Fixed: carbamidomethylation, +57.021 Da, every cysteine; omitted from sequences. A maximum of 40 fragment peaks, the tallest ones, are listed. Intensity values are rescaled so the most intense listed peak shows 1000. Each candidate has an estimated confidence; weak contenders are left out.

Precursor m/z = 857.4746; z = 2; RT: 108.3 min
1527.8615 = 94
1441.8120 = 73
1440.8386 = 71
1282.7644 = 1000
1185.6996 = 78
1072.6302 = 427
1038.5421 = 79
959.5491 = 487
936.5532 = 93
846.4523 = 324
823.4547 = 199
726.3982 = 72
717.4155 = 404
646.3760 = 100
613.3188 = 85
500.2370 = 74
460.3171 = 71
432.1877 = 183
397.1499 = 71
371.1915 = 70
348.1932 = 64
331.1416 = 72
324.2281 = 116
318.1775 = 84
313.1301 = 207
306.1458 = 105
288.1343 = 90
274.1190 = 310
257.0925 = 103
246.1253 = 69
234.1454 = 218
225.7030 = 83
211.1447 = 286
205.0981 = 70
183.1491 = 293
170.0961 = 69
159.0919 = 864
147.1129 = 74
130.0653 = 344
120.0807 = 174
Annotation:
147.1129	y1 +K
234.1454	y2 +S
460.3171	y4 +LL
646.3760	y6 +GE
717.4155	y7 +A
846.4523	y8 +E
959.5491	y9 +L
1072.6302	y10 +L
1185.6996	y11 +I
1282.7644	y12 +P
1440.8386	y14 +GT
1527.8615	y15 +S
274.1190	b2 +WS
331.1416	b3 +G
432.1877	b4 +T
313.1301	b3-H2O
246.1253	a2
183.1491	int PI-CO
211.1447	int PI
324.2281	int PIL
371.1915	int LEAG
159.0919	immonium W
Likeliest peptide: WSGTPILLEAGELLSK - confident
Chemical formula: C79H128N18O24 | Intensity explained: 75% | Cleavages seen: 13 of 15 | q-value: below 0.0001 | Protein match: UDP-glucose:glycoprotein glucosyltransferase (A0A3Q7EQ66) | Residues: 57-72 | Observed mass: 1712.935 Da | Order taken from the database: G11-E12

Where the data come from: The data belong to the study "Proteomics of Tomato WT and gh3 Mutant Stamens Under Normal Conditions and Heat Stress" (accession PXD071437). The sample under study is from Solanum lycopersicum. The peptides result from digestion with trypsin. MS/MS acquired on Q Exactive.